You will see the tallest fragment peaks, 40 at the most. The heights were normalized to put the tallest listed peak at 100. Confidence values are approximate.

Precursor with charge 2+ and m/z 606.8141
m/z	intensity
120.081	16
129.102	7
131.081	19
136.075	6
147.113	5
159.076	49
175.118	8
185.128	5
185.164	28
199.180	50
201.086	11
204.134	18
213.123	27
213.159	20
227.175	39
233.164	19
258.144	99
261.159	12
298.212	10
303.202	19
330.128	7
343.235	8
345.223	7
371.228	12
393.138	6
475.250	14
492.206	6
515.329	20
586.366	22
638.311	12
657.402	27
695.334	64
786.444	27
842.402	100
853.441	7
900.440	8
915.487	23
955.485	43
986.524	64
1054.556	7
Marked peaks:
ion	m/z
immonium F	120.081
y1-H2O	129.102
a2	131.081
immonium Y	136.075
y1	147.113
b2	159.076
VI-CO internal	185.164
y2	204.134
VI internal	213.159
IF-CO internal	233.164
b3	258.144
IF internal	261.159
y3	303.202
a4	343.235
b4	371.228
GYGD internal	393.138
y5	475.250
y6	638.311
y7	695.334
y8	842.402
y9	955.485
y10	1054.556
Peptide matches:
1. SAVIFGYGDVGK - 0.99
Mods: none | Calculated mass: 1211.6186 Da | Mass error: -4.1 ppm | Matched intensity: 61% | From protein: Adenosylhomocysteinase (AXG93_4360s1170, A0A176W2L4) | Position in protein: 379-390 | Taxon: Marchantia polymorpha | Precursor neutral mass: 1211.614 Da | Stretches of unproven order: S1-A2, G8-D9

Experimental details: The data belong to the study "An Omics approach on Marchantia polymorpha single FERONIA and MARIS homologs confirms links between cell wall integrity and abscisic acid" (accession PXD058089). The sample derives from Marchantia polymorpha. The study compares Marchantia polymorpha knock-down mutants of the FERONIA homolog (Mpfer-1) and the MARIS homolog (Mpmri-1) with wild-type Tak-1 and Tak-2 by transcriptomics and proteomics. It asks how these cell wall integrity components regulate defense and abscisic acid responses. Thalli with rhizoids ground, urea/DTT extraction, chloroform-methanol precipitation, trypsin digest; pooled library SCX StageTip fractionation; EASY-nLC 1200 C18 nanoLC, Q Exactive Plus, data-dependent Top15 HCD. Conditions of this sample: run type: fraction series; material: thallus with rhizoids; pooled conditions: Tak-1, Tak-2, Mpfer-1, Mpmri-1; extract: strong cation exchange fractionation; fraction: SCX fraction 5. Digestion protease: trypsin. Fragment spectra were generated by HCD and measured on Q Exactive Plus.